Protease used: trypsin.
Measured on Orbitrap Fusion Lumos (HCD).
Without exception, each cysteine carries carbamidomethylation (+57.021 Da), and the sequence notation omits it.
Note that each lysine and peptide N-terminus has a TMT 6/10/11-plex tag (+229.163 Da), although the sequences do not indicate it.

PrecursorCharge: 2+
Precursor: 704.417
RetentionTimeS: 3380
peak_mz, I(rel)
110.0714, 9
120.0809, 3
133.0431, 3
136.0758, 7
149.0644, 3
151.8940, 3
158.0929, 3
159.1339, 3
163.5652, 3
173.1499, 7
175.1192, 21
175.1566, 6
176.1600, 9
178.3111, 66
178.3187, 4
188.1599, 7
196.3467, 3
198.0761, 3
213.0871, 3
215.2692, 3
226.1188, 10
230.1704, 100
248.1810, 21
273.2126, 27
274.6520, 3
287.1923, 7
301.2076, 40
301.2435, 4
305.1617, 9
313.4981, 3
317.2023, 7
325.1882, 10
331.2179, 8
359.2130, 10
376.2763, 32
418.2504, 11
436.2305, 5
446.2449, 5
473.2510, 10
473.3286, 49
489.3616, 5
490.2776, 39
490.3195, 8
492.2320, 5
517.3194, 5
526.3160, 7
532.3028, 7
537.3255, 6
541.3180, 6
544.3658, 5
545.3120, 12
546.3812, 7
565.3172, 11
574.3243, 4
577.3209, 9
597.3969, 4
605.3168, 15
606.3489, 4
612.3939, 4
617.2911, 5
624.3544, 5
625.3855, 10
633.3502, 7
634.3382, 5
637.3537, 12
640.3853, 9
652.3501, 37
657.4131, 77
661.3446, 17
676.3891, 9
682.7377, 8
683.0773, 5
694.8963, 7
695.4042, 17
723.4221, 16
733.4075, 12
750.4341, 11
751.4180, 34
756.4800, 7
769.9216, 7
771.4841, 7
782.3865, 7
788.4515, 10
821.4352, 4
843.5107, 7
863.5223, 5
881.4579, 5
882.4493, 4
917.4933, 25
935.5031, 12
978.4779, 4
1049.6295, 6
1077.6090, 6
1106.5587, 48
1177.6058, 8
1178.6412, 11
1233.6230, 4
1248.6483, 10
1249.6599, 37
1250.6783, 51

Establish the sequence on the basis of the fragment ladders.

The 2+ precursor ion, m/z 704.417, has neutral mass 1406.819 Da.

The y series is read from the C-terminus and starts from water plus a proton (19.018):
y1 376.2763: +357.2585 = K(+229.16)
y2 473.3286: +97.0523 = P
y4 657.4131: +184.0845 = a gap that fits P + S (order open)
y5 756.4800: +99.0669 = V
y6 843.5107: +87.0307 = S
y8 1077.6090: +234.0983 = a gap that fits A + Y, or F + S, or H + P (order open)
Beyond the last y ion, up to the whole peptide (MH+): 330.22 = T with the terminal +229.16

Starting from a proton (1.007), the b series reads from the N-terminus:
b1 331.2179: +330.2106 = T with the terminal +229.16
b2 418.2504: +87.0325 = S
b3 565.3172: +147.0668 = F
b4 652.3501: +87.0329 = S
b5 751.4180: +99.0679 = V
b7 935.5031: +184.0851 = a gap that fits P + S (order open)
End of the b ladder to MH+ - H2O: 454.31 = a gap that fits K(+229.16) + P (order open)

Sequence with mass gaps: TSFSV(184.0851 Da)PK.

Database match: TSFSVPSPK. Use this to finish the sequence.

Gap 184.0851 -> PS (184.085)
Total: 1406.818 Da calculated, 1406.819 Da from the precursor.

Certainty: 0.99
Labelled peaks: [(120.0809, "immonium F"), (230.1704, "cleaved tag"), (331.2179, "b1+"), (376.2763, "y1+"), (418.2504, "b2+"), (473.3286, "y2+"), (537.3255, "a3+"), (565.3172, "b3+"), (624.3544, "a4+"), (634.3382, "b4-H2O+"), (640.3853, "y4-NH3+"), (652.3501, "b4+"), (657.4131, "y4+"), (695.4042, "p-H2O++"), (723.4221, "a5+"), (733.4075, "b5-H2O+"), (751.4180, "b5+"), (756.4800, "y5+"), (843.5107, "y6+"), (917.4933, "b7-H2O+"), (935.5031, "b7+"), (1077.6090, "y8+")]